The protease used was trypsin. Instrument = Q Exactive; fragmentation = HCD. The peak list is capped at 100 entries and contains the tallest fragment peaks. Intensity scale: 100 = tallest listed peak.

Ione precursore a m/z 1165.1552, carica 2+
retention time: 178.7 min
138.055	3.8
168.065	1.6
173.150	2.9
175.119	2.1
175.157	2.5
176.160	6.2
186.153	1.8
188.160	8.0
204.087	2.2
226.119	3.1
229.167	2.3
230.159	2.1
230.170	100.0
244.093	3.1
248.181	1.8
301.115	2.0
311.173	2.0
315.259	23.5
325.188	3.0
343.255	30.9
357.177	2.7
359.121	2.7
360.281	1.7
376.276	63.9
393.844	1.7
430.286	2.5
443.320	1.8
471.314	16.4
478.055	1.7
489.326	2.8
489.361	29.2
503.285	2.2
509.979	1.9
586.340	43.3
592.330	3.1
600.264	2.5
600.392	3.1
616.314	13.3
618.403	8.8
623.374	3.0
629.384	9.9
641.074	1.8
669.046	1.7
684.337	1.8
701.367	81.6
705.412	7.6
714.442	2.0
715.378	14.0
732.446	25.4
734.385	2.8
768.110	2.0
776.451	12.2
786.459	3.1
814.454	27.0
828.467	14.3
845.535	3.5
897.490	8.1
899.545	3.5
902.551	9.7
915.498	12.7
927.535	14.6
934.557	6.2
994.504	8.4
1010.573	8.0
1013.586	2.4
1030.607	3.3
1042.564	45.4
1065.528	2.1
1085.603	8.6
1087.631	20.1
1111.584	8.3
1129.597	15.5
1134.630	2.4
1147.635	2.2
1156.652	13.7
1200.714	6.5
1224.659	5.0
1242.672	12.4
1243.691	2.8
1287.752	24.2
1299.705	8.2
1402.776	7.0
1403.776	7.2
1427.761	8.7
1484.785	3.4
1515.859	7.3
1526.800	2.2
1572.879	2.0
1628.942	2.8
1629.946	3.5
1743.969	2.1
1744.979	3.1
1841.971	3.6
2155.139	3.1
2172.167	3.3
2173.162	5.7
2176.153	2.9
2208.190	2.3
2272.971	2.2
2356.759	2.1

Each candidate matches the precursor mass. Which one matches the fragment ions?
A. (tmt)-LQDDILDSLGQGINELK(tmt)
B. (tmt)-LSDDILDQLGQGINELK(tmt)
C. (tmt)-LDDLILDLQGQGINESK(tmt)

A = (tmt)-LQDDILDSLGQGINELK(tmt).

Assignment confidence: almost certain
Peaks accounted for: 230.170 (intact tag), 701.367 (b4), 376.276 (y1), 1042.564 (b7), 586.340 (b3), 343.255 (b1), 489.361 (y2), 814.454 (b5), 732.446 (y4), 1287.752 (y10), 315.259 (a1), 1087.631 (y8), 471.314 (b2), 1129.597 (b8), 927.535 (b6), 1156.652 (p-17(2+)), 1242.672 (b9), 902.551 (y6), 618.403 (y3), 1427.761 (b11), 1111.584 (b8-18), 1299.705 (b10), 1515.859 (y12), 1403.776 (y11 M+1), 1402.776 (y11), 1200.714 (y9), 1224.659 (b9-18), 1841.971 (y15-17), 1629.946 (y13 M+1), 899.545 (a6), 845.535 (y5), 1484.785 (b12), 1030.607 (y7), 786.459 (a5), 600.392 (y3-18), 1744.979 (y14 M+1), 244.093 (QD internal), 1628.942 (y13), 359.121 (QDD internal), 357.177 (INE internal), 1013.586 (y7-17), 1743.969 (y14), 714.442 (y4-18), 443.320 (a2), 684.337 (b4-17)